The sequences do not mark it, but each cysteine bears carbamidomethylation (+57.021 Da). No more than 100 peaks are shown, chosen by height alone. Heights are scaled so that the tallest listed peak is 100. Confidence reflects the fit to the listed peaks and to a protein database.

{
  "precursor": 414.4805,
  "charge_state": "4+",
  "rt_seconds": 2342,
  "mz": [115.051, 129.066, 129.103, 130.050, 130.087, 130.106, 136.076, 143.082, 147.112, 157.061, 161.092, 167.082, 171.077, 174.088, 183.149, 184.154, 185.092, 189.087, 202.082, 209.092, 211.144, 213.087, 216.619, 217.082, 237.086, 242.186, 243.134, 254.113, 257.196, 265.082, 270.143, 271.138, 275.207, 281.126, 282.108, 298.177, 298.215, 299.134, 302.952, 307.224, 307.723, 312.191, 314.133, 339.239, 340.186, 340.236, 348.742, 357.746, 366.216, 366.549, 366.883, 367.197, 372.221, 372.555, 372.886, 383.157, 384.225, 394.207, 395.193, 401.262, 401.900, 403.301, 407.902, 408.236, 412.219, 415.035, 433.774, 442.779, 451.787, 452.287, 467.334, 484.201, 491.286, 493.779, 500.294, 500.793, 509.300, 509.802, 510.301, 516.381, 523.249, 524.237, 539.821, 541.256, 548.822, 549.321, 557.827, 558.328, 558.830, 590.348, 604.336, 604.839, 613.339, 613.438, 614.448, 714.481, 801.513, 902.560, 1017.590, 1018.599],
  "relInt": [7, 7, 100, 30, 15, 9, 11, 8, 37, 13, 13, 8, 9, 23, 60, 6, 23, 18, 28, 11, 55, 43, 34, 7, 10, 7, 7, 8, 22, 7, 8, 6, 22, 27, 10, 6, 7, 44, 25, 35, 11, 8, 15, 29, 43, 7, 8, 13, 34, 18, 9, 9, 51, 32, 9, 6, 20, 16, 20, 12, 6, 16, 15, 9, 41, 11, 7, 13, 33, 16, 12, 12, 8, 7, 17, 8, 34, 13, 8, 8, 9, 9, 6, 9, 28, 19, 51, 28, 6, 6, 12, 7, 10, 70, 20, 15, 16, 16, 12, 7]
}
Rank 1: NSPLEPDTSTPLKKK, 99%
Modified residues: none; Elemental formula: C72H123N19O25; Precursor error: -0.5 ppm; Intensity explained: 80%; Protein match: Histone acetyltransferase KAT6A (KAT6A, Q92794); Position in protein: 1135-1149; Taxon: Homo sapiens; Residues whose order the peaks leave open: N1-S2
Peak labels: y1-H2O = 129.10 | y1-NH3 = 130.09 | y1-H2O M+1 = 130.11 | y1 = 147.11 | TS-CO internal = 161.09 | SP-H2O internal = 167.08 | TS-H2O internal = 171.08 | a2 = 174.09 | PL-CO internal = 183.15 | PL-CO internal M+1 = 184.15 | SP internal = 185.09 | TS internal = 189.09 | b2 = 202.08 | PL internal = 211.14 | PD internal = 213.09 | DT internal = 217.08 | LK internal = 242.19 | LE internal = 243.13 | y2-H2O = 257.20 | a3 = 271.14 | y2 = 275.21 | b3-H2O = 281.13 | b3-NH3 = 282.11 | SPL internal = 298.18 | b3 = 299.13 | y5²⁺ = 307.22 | y5²⁺ M+1 = 307.72 | TPL internal = 312.19 | PDT internal = 314.13 | PLK internal = 339.24 | PLE internal = 340.19 | y6-H2O²⁺ = 348.74 | y6²⁺ = 357.75 | y10³⁺ = 372.22 | y10³⁺ M+1 = 372.56 | y10³⁺ M+2 = 372.89 | a4 = 384.23 | b4-H2O = 394.21 | b4-NH3 = 395.19 | y7²⁺ = 401.26 | y3 = 403.30 | b4 = 412.22 | y8-H2O²⁺ = 442.78 | y8²⁺ = 451.79 | y8²⁺ M+1 = 452.29 | PLKK internal = 467.33 | y9-H2O²⁺ = 500.29 | y9-H2O²⁺ M+1 = 500.79 | y9²⁺ = 509.30 | y9²⁺ M+1 = 509.80 | y9²⁺ M+2 = 510.30 | y4 = 516.38 | b5-H2O = 523.25 | b5-NH3 = 524.24 | b5 = 541.26 | y10-H2O²⁺ = 548.82 | y10-H2O²⁺ M+1 = 549.32 | y10²⁺ = 557.83 | y10²⁺ M+1 = 558.33 | y10²⁺ M+2 = 558.83 | y11-H2O²⁺ = 613.34 | y5 = 613.44 | y5 M+1 = 614.45 | y6 = 714.48 | y7 = 801.51 | y8 = 902.56 | y9 = 1017.59 | y9 M+1 = 1018.60

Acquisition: Sample origin: Homo sapiens. Sample conditions: strain: HEK293; material: cells; extract: FLAG immunoprecipitation. enzyme=trypsin. Fragment spectra were generated by HCD and measured on Q Exactive HF.